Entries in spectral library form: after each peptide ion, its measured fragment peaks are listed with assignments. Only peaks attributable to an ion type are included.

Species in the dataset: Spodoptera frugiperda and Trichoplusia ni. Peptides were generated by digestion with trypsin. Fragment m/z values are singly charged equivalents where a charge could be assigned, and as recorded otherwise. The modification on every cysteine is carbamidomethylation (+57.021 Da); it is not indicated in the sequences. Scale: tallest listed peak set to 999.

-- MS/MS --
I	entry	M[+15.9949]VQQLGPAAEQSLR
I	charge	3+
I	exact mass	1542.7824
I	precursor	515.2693
     Peak       m/z       int annotation
---------------------------------------
        1   175.119       587        y1
        2   226.119        81  int. GPA
        3   375.169       110        b3
        4   375.234       101        y3
        5   503.226       286        b4
        6   503.295       287        y4
        7   632.341       626        y5
        8   656.312        86    b6-NH3
        9   673.336       676        b6
       10   703.375       789        y6
       11   774.414       609        y7
       12   871.463       999        y8
       13   928.483       497        y9
Reliability: 99%

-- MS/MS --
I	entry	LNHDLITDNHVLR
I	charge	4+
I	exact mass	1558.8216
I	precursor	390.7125
     Peak       m/z       int annotation
---------------------------------------
        1   175.119       762        y1
        2   288.203       604        y2
        3   319.690       375      y5²⁺
        4   367.137       432  int. NHD
        5   387.273       875        y3
        6   419.217       366  y7-NH3²⁺
        7   427.727       592      y7²⁺
        8   463.193       425    b4-NH3
        9   480.221       999        b4
       10   524.332       941        y4
       11   593.308       730        b5
       12   621.350       242    y5-NH3
       13   638.377       525        y5
       14   753.402       273        y6
       15   854.452       404        y7
Reliability: 99%